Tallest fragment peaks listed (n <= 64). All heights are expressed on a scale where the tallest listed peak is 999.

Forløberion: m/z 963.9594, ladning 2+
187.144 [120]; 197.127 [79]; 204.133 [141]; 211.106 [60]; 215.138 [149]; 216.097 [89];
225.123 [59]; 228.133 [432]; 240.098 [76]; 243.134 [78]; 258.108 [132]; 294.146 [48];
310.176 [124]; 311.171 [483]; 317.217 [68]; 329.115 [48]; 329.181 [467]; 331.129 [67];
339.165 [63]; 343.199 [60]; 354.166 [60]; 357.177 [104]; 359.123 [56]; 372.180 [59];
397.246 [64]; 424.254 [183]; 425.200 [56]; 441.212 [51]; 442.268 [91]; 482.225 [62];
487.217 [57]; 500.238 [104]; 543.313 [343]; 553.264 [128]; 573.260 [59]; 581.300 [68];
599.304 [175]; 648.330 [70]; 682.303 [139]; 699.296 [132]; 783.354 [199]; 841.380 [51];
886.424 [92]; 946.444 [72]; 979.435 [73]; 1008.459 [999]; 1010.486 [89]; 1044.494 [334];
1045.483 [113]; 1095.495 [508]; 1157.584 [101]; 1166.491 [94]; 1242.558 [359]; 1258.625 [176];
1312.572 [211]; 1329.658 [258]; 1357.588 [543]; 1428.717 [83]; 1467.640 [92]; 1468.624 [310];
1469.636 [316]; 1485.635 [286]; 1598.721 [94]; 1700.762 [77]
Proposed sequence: LNTLQDFSPQTEQDYK (confidence 0.99)
Calculated mass: 1925.9007 Da
Precursor error: +1.8 ppm
Explained intensity: 66%
Bond coverage: 12 of 15
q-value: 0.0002
Taxon: Aquifex aeolicus
Termini: one end was not made by the enzyme
Identified fragments:
  187.14 int(TL-CO)
  197.13 int(TL-H2O)
  211.11 b2-NH3
  215.14 int(TL)
  216.10 int(NT)
  228.13 b2
  240.10 int(EQ-H2O)
  258.11 int(EQ)
  310.18 y2
  311.17 b3-H2O
  329.18 b3
  343.20 int(TLQ)
  357.18 int(LQD)
  424.25 b4-H2O
  425.20 y3
  442.27 b4
  487.22 int(QTEQ)
  553.26 y4
  682.30 y5
  699.30 int(PQTEQD)
  783.35 y6
  841.38 y14-H2O 2+
  1008.46 y8
  1095.50 y9
  1242.56 y10
  1357.59 y11
  1467.64 y12-H2O
  1468.62 y12-NH3
  1469.64 y12-NH3 isotope
  1485.64 y12
  1598.72 y13

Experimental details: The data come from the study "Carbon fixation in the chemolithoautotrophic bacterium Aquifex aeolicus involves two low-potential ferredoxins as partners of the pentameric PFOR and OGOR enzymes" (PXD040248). The origin of the sample is Aquifex aeolicus. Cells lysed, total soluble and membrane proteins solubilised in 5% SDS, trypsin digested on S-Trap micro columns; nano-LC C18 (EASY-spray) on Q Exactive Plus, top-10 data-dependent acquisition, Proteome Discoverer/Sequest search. Conditions of this sample: strain: VF5; material: cells; medium: SME mineral medium with thiosulfate under H2/CO2; time: late exponential phase; extract: total protein extract (5% SDS), S-Trap digestion. The digestion used trypsin. The method of fragmentation was HCD.